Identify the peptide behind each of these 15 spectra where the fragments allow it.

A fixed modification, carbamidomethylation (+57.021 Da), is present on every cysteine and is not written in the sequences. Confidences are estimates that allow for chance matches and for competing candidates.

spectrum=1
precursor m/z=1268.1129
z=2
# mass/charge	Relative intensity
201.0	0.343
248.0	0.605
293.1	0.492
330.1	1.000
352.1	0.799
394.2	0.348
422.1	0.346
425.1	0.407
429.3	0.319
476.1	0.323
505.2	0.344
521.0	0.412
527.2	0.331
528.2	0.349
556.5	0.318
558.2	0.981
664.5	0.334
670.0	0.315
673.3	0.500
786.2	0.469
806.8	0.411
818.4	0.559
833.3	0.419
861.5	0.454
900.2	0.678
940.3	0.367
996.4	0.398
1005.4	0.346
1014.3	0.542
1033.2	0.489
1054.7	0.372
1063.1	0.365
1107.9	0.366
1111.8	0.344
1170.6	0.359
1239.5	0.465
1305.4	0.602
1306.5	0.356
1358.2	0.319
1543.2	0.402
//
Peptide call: TVEYETLNNISQEDLIDFYTK (very likely)
From protein: Peptidase M16-like (Tery_2774, Q110W7); Position in protein: 213-233; Protein's organism: Trichodesmium erythraeum; Precursor neutral mass: 2534.211 Da
Assignments:
b2 201.0
y2 248.0
b3 330.1
y4 558.2
y5 673.3
y6 786.2
b7-H2O 818.4
y8 1014.3

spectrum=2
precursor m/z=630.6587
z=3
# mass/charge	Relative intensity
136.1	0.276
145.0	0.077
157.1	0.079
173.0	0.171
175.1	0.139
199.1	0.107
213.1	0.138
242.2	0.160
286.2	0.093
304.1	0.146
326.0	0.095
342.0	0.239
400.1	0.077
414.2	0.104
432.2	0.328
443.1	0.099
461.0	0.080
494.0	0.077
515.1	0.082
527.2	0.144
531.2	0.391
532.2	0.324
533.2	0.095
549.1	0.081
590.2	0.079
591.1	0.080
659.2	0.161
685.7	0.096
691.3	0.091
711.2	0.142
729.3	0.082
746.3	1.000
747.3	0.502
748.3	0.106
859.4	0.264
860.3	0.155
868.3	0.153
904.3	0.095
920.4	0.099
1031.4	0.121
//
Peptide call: TALQLPDEYLSQVQER (near certain)
From protein: Aminotransferase (Tery_1023, Q117C5); Position in protein: 284-299; Protein's organism: Trichodesmium erythraeum; Precursor neutral mass: 1888.954 Da
Assignments:
imm. Y 136.1
a2 145.0
y1-H2O 157.1
b2 173.0
y1 175.1
b3 286.2
y2 304.1
b4 414.2
y3 432.2
b5 527.2
y4 531.2
y5 659.2
y6-NH3 729.3
y6 746.3
y6 M+1 747.3
y7 859.4
y7 M+1 860.3
b8 868.3
b9 1031.4

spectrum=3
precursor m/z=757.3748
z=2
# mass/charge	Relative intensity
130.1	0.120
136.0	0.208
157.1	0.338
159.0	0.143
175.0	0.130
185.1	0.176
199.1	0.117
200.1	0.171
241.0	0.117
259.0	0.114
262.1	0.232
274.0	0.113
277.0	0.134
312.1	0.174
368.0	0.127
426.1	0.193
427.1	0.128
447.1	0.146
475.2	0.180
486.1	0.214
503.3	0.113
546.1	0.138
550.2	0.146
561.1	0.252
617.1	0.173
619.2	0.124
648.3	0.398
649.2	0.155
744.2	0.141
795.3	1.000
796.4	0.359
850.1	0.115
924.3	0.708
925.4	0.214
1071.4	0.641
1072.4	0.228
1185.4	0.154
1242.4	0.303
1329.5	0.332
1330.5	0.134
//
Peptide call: LASGNFEFSWLSR (near certain)
From protein: Cyclase/dehydrase (Tery_3955, Q10XP2); Position in protein: 54-66; Protein's organism: Trichodesmium erythraeum; Precursor neutral mass: 1512.735 Da
Assignments:
a2 157.1
imm. W 159.0
y1 175.0
b2 185.1
y2 262.1
b5-NH3 426.1
y4 561.1
y5 648.3
y5 M+1 649.2
y6 795.3
y6 M+1 796.4
y7 924.3
y7 M+1 925.4
y8 1071.4
y8 M+1 1072.4
y9 1185.4
y10 1242.4
y11 1329.5
y11 M+1 1330.5

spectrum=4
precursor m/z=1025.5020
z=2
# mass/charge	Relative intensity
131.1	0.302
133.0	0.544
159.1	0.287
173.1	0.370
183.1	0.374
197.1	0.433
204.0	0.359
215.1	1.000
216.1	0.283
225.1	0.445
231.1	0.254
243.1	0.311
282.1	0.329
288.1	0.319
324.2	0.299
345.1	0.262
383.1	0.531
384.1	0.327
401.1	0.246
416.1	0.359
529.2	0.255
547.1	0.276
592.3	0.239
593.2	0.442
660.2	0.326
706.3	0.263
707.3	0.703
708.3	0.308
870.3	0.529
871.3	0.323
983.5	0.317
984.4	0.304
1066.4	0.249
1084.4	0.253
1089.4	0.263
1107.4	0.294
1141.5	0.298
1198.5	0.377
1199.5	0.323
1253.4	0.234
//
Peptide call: YGDDGNADITTRQNLQLR (toss-up)
Precursor neutral mass: 2048.989 Da
Assignments:
y2 288.1
y3 416.1
y4 529.2

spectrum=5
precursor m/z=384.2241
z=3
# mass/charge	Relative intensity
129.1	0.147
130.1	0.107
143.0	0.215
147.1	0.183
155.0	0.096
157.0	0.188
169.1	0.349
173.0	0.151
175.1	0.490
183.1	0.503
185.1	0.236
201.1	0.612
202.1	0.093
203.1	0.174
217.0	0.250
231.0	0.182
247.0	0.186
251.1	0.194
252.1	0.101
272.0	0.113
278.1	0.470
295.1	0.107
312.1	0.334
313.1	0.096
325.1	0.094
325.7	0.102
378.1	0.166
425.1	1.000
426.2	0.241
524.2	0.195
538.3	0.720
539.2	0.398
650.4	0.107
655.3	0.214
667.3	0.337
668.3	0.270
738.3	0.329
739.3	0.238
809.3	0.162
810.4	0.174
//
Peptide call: EVLAAEILHR (near certain)
From protein: Protein nucleotidyltransferase YdiU (ydiU, Q115Q9); Position in protein: 135-144; Protein's organism: Trichodesmium erythraeum; Precursor neutral mass: 1149.650 Da
Assignments:
y1 175.1
a2 201.1
y6(3+) 247.0
y2-NH3 295.1
y2 312.1
y5-H2O(2+) or b3-NH3 325.1
precursor-H2O(3+) 378.1
y3 425.1
y3 M+1 426.2
y4 538.3
y5 667.3
y6 738.3
y7 809.3

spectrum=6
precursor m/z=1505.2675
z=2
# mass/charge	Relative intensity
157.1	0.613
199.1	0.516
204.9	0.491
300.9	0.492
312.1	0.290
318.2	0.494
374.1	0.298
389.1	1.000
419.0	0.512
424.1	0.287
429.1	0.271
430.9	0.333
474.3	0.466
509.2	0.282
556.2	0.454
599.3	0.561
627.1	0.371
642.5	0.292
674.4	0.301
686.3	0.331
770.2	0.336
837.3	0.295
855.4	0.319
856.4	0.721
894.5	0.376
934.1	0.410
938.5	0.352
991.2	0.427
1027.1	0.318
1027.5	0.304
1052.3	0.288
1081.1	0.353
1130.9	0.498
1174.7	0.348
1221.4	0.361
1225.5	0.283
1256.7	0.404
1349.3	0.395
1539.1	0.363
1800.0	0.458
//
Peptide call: GFIAIDQSQSYTLTDLCLKPTTYFVK (very likely)
From protein: Photosystem II extrinsic protein O (Tery_3917, Q10XS5); Position in protein: 54-79; Protein's organism: Trichodesmium erythraeum; Precursor neutral mass: 3008.520 Da
Assignments:
b2 204.9
b3 318.2
b4 389.1
a5 474.3
y4 556.2
b6-H2O 599.3
y7-H2O 837.3
y7 855.4
y10 1256.7
y15 1800.0

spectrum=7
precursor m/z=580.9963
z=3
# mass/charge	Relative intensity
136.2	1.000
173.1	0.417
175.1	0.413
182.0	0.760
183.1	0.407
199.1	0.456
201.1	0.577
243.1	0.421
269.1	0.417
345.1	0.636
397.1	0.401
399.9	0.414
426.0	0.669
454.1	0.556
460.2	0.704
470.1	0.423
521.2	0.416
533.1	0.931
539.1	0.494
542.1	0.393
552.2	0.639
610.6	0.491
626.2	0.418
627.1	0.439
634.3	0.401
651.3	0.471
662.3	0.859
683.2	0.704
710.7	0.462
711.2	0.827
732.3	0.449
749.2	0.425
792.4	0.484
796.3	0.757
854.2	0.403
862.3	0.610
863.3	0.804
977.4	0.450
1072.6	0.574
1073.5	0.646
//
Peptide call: VTIAGNLPISLEGIESK (very likely)
From protein: Taurine dioxygenase (Tery_3110, Q10ZT1); Position in protein: 287-303; Protein's organism: Trichodesmium erythraeum; Precursor neutral mass: 1739.967 Da
Assignments:
a2 173.1
b2 201.1
y5 533.1
y6 662.3
y8 862.3
y10 1072.6

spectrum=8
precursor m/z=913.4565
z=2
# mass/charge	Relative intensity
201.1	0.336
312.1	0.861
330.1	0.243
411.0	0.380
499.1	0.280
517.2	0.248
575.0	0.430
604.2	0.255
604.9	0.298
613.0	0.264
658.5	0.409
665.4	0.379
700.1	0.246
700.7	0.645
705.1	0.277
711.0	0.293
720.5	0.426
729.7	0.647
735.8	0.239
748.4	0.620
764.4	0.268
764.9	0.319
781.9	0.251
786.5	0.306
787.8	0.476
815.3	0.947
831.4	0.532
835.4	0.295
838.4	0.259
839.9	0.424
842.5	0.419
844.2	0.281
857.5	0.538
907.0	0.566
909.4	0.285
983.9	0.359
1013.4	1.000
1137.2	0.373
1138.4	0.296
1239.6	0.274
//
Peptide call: DITVSATTQADTSSTLSK (very likely)
From protein: Methyl-accepting chemotaxis sensory transducer with GAF sensor (Tery_0715, Q118C6); Position in protein: 1253-1270; Protein's organism: Trichodesmium erythraeum; Precursor neutral mass: 1824.898 Da
Assignments:
a2 201.1
b3-H2O 312.1
b3 330.1
y5-H2O 517.2
y6-H2O 604.2
y8 838.4
y9 909.4
y11 1138.4
y12 1239.6

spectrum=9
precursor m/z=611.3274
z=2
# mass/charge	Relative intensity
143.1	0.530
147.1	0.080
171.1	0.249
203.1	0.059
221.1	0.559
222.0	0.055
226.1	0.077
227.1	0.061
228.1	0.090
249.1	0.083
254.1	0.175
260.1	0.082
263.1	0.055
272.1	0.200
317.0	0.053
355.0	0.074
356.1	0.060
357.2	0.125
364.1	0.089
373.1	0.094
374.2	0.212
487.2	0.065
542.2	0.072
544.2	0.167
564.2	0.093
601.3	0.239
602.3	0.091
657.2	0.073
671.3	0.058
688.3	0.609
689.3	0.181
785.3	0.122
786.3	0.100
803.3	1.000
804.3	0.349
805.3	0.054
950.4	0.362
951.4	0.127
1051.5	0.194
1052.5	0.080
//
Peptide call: GLTFDSGGLNLK (near certain)
From protein: Probable cytosol aminopeptidase (pepA, Q11A96); Position in protein: 267-278; Protein's organism: Trichodesmium erythraeum; Precursor neutral mass: 1220.640 Da
Assignments:
a2 143.1
y1 147.1
b2 171.1
b3-H2O 254.1
y2 260.1
b3 272.1
y3-NH3 357.2
y3 374.2
y4 487.2
y5 544.2
y6 601.3
y7-NH3 671.3
y7 688.3
y7 M+1 689.3
y8-H2O 785.3
y8 803.3
y8 M+1 804.3
y9 950.4
y9 M+1 951.4
y10 1051.5
y10 M+1 1052.5

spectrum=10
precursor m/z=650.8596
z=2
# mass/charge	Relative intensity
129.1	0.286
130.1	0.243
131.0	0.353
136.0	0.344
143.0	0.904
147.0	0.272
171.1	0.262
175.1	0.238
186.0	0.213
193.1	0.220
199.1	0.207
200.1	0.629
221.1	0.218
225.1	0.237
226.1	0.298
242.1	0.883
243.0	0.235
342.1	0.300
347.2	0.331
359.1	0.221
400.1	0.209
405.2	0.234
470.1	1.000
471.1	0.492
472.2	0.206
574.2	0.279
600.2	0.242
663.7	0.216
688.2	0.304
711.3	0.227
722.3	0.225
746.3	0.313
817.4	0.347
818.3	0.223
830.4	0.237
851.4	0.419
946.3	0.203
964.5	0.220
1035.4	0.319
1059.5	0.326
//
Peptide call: LQIEASAQIEAK (near certain)
From protein: Pyridoxine 5'-phosphate synthase (pdxJ, Q10X41); Position in protein: 137-148; Protein's organism: Trichodesmium erythraeum; Precursor neutral mass: 1299.705 Da
Assignments:
y1-H2O 129.1
y1 147.0
y2-H2O 200.1
b2-NH3 225.1
b2 242.1
y3 347.2
y8-H2O(2+) 400.1
y7 746.3
y8 817.4
y8 M+1 818.3
y9 946.3
y10 1059.5

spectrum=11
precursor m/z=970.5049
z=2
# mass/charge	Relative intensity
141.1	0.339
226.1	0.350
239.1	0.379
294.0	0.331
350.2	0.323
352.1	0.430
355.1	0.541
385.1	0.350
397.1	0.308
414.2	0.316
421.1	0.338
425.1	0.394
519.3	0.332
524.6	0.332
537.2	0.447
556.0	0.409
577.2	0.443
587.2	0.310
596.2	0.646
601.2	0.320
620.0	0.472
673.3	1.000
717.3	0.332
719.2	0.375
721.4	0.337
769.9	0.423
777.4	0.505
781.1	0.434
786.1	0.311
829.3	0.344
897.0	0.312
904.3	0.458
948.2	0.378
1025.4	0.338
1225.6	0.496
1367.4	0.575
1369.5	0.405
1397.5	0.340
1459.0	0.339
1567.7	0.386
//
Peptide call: EGSVSIFVDSFVQDLGIK (toss-up)
Precursor neutral mass: 1938.995 Da
Assignments:
b4-H2O 355.1
y6 673.3
y12 1367.4
y14 1567.7

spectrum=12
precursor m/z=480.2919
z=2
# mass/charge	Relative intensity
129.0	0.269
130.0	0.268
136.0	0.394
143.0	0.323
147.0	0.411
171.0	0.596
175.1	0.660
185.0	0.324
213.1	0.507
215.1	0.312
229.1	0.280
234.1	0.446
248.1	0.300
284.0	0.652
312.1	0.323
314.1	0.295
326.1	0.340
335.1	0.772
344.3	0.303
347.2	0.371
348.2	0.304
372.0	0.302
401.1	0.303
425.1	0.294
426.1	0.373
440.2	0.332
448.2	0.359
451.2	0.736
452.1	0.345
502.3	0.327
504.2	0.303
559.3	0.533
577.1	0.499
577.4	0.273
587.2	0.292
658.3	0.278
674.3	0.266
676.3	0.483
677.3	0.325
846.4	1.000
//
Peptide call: LGLVELSTK (near certain)
From protein: KAP NTPase domain-containing protein (Tery_3840, Q10XZ2); Position in protein: 388-396; Protein's organism: Trichodesmium erythraeum; Precursor neutral mass: 958.569 Da
Assignments:
y1-H2O 129.0
a2 143.0
y1 147.0
b2 171.0
y2 248.1
b3 284.0
y3 335.1
y4 448.2
y5 577.1
y6-H2O 658.3
y6 676.3
y8 846.4

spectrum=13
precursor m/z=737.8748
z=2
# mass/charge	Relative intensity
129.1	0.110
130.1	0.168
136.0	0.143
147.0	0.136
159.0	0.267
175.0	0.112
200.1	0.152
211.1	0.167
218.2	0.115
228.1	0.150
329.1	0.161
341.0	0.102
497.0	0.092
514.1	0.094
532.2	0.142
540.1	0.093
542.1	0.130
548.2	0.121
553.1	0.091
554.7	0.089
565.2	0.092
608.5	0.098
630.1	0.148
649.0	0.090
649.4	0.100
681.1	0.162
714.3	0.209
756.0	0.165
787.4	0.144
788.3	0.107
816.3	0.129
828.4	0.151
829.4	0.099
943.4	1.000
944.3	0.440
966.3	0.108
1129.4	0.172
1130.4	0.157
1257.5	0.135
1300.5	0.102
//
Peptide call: ARPEFLNDWQAK (near certain)
From protein: Magnesium-protoporphyrin IX monomethyl ester [oxidative] cyclase (acsF, Q118B4); Position in protein: 224-235; Protein's organism: Trichodesmium erythraeum; Precursor neutral mass: 1473.735 Da
Assignments:
y1-H2O 129.1
y1 147.0
imm. W 159.0
a2 or y2-H2O 200.1
b2-NH3 211.1
y2 218.2
b2 228.1
y3-NH3 329.1
y4-H2O 514.1
y4 532.2
b9(2+) 565.2
b6 714.3
b7 828.4
b7 M+1 829.4
b8 943.4
b8 M+1 944.3
b9 1129.4
b10 1257.5
a11 1300.5

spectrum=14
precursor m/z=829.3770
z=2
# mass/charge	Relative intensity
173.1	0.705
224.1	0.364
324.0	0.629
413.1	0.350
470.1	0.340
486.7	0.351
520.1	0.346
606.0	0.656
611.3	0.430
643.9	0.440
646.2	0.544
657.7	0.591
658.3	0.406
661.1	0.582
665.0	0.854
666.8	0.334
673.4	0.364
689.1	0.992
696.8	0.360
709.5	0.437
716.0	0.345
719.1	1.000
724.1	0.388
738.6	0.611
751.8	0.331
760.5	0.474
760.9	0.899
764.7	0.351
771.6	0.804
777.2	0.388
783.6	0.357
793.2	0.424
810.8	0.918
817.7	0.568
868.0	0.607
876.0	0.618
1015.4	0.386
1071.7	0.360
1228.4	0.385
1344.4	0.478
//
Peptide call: AENDPDEQLQNWAK (toss-up)
Precursor neutral mass: 1656.739 Da
Assignments:
a2 173.1
b4-NH3 413.1
y5 646.2
y10 1228.4

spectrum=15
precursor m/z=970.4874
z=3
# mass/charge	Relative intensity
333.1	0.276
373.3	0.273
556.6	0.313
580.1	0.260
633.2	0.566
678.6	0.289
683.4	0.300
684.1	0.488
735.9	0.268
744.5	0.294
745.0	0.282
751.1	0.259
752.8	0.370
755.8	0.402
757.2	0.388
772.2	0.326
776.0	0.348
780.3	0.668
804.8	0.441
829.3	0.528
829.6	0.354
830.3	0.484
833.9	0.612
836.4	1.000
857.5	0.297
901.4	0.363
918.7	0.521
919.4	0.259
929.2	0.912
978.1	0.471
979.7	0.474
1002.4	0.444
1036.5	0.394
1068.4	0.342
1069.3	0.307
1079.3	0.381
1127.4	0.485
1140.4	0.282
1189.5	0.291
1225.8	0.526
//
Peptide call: IKIETLSTDSSSLTEDSTTAPVDKNEK (toss-up)
Precursor neutral mass: 2908.440 Da
Assignments:
y5 633.2
y7 829.3
y11 1189.5

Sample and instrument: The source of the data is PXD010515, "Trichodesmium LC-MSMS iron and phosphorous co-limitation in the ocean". The sample originates from Trichodesmium erythraeum IMS101. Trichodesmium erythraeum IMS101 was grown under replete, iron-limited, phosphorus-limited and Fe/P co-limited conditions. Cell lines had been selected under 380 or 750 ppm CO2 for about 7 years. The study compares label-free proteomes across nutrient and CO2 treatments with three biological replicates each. Sample details: strain: IMS101. Peptides were produced with trypsin as the protease. The peptides were measured on Orbitrap Fusion. MS2 resolution: low (0.5 m/z tolerance).